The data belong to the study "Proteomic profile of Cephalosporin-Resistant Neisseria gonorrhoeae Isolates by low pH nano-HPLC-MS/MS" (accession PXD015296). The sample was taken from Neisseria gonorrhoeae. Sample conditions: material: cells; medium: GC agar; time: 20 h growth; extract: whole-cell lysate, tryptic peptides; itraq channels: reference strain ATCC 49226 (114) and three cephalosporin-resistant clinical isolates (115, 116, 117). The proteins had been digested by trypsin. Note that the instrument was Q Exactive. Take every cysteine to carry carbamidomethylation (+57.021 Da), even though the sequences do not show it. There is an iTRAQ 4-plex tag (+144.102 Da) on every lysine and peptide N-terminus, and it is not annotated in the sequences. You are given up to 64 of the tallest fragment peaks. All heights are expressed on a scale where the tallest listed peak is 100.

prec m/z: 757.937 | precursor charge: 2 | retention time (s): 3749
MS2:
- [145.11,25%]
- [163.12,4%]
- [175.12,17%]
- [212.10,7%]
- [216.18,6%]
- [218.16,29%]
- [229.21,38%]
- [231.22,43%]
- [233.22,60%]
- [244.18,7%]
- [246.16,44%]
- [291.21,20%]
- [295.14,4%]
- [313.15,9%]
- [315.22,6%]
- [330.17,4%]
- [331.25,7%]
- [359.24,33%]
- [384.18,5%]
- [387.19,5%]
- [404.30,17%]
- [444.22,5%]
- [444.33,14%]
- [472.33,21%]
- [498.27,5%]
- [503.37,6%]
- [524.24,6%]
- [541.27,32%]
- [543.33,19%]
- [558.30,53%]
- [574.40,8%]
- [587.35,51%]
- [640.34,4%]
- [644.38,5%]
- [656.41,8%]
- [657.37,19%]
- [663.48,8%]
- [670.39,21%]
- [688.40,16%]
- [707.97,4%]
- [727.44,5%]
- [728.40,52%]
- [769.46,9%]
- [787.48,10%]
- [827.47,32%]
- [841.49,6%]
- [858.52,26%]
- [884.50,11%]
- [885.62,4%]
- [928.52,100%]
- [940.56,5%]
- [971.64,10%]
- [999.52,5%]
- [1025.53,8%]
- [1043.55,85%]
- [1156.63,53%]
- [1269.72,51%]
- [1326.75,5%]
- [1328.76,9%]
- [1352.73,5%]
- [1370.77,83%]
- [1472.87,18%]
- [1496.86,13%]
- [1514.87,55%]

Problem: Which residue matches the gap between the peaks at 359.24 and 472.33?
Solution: Subtraction gives 113.09, which matches the residue mass of leucine or isoleucine (L/I) (113.08).

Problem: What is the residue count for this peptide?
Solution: Residues: 13.

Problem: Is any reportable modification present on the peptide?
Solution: The answer is no.

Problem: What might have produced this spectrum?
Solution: TLLDTVAVPNTAR (0.99)

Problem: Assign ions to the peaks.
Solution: 145.11 cleaved tag | 175.12 y(1) | 212.10 internal-PN | 218.16 a(1) | 246.16 b(1) | 295.14 internal-PNT-H2O | 313.15 internal-PNT | 330.17 y(3)-NH3 | 331.25 a(2) | 359.24 b(2) | 387.19 internal-DTVA | 444.22 y(4)-NH3 | 444.33 a(3) | 472.33 b(3) | 541.27 y(5)-NH3 | 558.30 y(5) | 587.35 b(4) | 640.34 y(6)-NH3 | 657.37 y(6) | 670.39 b(5)-H2O | 688.40 b(5) | 728.40 y(7) | 769.46 b(6)-H2O | 827.47 y(8) | 928.52 y(9) | 1025.53 y(10)-H2O | 1043.55 y(10) | 1156.63 y(11) | 1269.72 b(11) | 1514.87 precursor

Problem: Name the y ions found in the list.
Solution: y1, y5, y6, y7, y8, y9, y10 and y11.

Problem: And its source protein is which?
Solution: Iron-sulfur cluster carrier protein (ylxH, A0AB74EH88), residues 8 to 20 (not unique: other genes encoding it, 3).